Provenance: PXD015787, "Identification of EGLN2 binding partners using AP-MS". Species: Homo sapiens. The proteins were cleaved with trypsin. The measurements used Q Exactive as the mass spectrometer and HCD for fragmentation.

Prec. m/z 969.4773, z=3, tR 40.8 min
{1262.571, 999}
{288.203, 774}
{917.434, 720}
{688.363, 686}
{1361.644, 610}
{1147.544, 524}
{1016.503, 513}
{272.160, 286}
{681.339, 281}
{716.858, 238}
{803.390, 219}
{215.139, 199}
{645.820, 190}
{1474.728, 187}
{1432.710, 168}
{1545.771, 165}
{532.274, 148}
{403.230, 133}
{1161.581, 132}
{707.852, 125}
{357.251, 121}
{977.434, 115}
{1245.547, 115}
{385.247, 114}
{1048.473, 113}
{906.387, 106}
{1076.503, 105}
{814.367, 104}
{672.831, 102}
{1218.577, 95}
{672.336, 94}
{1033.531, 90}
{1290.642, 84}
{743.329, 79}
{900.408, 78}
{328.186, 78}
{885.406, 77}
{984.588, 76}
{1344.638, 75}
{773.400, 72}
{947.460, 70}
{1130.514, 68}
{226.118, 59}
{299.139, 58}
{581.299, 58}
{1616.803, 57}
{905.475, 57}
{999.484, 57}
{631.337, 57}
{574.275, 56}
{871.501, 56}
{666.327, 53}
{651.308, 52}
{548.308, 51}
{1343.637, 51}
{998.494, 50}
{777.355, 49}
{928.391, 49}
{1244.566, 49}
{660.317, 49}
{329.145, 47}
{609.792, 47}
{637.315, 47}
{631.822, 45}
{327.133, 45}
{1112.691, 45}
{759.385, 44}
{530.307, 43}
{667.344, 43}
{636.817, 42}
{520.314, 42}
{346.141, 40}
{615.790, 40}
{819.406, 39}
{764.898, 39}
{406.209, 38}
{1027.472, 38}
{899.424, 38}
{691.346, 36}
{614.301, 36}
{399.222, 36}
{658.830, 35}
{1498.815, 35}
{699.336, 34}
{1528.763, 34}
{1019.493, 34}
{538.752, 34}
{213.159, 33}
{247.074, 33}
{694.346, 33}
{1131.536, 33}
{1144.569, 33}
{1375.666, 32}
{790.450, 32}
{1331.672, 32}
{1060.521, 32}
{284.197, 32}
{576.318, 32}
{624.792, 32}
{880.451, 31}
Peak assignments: 213.159: internal LV, 215.139: b2, 247.074: internal DM, 272.160: b3, 284.197: internal LGL, 288.203: y2, 328.186: internal LVD, 329.145: internal QEA, 346.141: internal VDM, 357.251: a4, 385.247: b4, 399.222: internal ALVD, 403.230: y3, 406.209: internal YGK[Carbamidomethyl], 520.314: a5, 532.274: y4, 548.308: b5, 574.275: y10^2+, 581.299: b10^2+, 631.337: y5, 636.817: b11-H2O^2+, 637.315: b11-H2O^2+ isotope, 645.820: b11^2+, 672.336: b12-H2O^2+, 672.831: b12-NH3^2+, 681.339: b12^2+, 688.363: y6, 707.852: b13-H2O^2+, 716.858: b13^2+, 773.400: b14^2+, 790.450: b7, 803.390: y7, 880.451: b16^2+, 899.424: y8-H2O, 900.408: y8-NH3, 905.475: b8, 917.434: y8, 998.494: y9-H2O, 999.484: y9-NH3, 1016.503: y9, 1033.531: b9, 1130.514: y10-NH3, 1144.569: b10-NH3, 1147.544: y10, 1161.581: b10, 1244.566: y11-H2O, 1245.547: y11-NH3, 1262.571: y11, 1290.642: b11, 1344.638: b12-NH3, 1432.710: b13, 1474.728: y13, 1528.763: b14-NH3, 1616.803: y15
Peptide: TLGLYGK[Carbamidomethyl]DQQEAALVDMVNDGVEDLR, probability 0.65; or TLGLYGKD[Carbamidomethyl]QQEAALVDMVNDGVEDLR, probability 0.05
The doubt is over which residue is modified.
Neutral mass: 2905.410 Da